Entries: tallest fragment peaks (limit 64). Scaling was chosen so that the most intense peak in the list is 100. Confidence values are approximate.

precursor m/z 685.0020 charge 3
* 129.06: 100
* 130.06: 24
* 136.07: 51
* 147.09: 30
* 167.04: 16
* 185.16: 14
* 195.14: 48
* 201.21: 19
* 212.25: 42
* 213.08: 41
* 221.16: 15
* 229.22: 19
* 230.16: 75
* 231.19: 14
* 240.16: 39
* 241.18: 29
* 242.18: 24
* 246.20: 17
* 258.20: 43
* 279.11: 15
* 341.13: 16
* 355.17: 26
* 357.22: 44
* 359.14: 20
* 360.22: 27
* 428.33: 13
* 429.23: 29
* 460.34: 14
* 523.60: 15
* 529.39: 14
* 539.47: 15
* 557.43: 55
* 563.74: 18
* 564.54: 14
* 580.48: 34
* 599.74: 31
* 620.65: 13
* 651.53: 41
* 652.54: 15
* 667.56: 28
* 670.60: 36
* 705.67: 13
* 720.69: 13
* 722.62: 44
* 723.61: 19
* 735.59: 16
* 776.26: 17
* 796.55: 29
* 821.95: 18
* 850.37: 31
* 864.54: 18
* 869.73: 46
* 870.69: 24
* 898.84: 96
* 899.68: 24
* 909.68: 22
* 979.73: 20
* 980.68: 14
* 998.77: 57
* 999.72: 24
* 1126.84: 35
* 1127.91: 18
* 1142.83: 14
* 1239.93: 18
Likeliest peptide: QEPGSDAEIKEFAAGYNVK (confident)
Modifications: none; Molecular formula: C90H137N23O32; Theoretical neutral mass: 2051.9800 Da; Share of listed intensity explained: 48%; Bond coverage: 14 of 18; Measured neutral mass: 2051.984 Da; Residues the ladder does not order: Q1-E2, G4-D6, A7-E8
Fragment matches: 136.07 (imm(Y)); 147.09 (y1); 230.16 (a2); 246.20 (y2); 258.20 (b2); 355.17 (b3); 360.22 (y3); 523.60 (y4); 580.48 (y5); 599.74 (y17^3); 620.65 (y11^2); 651.53 (y6); 652.54 (y6 isotope); 720.69 (y13^2); 722.62 (y7); 723.61 (y7 isotope); 796.55 (b8-H2O); 850.37 (y16^2); 869.73 (y8); 870.69 (y8 isotope); 898.84 (y17^2); 998.77 (y9); 999.72 (y9 isotope); 1126.84 (y10); 1127.91 (y10 isotope); 1239.93 (y11)

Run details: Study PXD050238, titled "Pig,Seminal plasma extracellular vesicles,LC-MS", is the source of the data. Sample source (organism): Sus scrofa domesticus. Cleavage enzyme: trypsin. Mass spectrometer Orbitrap Fusion, fragmentation HCD. Low-resolution MS/MS; allow 0.5 m/z on fragment masses.